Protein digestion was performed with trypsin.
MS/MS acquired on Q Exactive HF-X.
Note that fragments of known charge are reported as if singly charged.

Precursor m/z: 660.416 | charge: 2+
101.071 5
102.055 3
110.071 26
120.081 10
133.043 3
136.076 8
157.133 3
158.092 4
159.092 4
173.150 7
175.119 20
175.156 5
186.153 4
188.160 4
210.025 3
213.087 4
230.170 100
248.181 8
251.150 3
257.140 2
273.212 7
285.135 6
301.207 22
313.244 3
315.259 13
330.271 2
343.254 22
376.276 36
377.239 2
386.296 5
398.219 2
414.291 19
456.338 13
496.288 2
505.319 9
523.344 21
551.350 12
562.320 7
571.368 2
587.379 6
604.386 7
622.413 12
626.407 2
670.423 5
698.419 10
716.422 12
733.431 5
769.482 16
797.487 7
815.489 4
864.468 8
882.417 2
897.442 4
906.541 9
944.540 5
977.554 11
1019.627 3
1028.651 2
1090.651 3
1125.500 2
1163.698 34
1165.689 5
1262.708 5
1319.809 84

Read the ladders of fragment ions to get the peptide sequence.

Precursor neutral mass is 1318.817 Da (m/z 660.416, charge state 2+).

With water plus a proton (19.018) as the starting point, the y ladder from the C-terminus reads:
y1 376.276: +357.258 = K(+229.16)
y2 523.344: +147.068 = F
y3 622.413: +99.069 = V
y4 769.482: +147.069 = F
y5 906.541: +137.059 = H
y6 1019.627: +113.086 = L/I
Gap between the last y ion and the whole peptide (MH+): 300.20 = A with the terminal +229.16

We read the b series from the N-terminus, starting from a proton (1.007):
b1 301.207: +300.200 = A with the terminal +229.16
b2 414.291: +113.084 = L/I
b3 551.350: +137.059 = H
b4 698.419: +147.069 = F
b5 797.487: +99.068 = V
Whole peptide (MH+, less water) minus the last b ion: 504.33 = a gap consistent with F + K(+229.16)

We match the spectrum to [TMT6plex]-ALHFVFK[TMT6plex], calculated mass 1318.817 Da. Telling L from I takes more than these masses.

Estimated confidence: 0.99
Peak labels: {"376.28": "y1", "523.34": "y2", "622.41": "y3", "769.48": "y4", "906.54": "y5", "1019.63": "y6", "301.21": "b1", "414.29": "b2", "551.35": "b3", "698.42": "b4", "797.49": "b5", "273.21": "a1", "386.30": "a2", "670.42": "a4", "398.22": "LHF internal", "110.07": "H immonium", "120.08": "F immonium", "230.17": "cleaved tag"}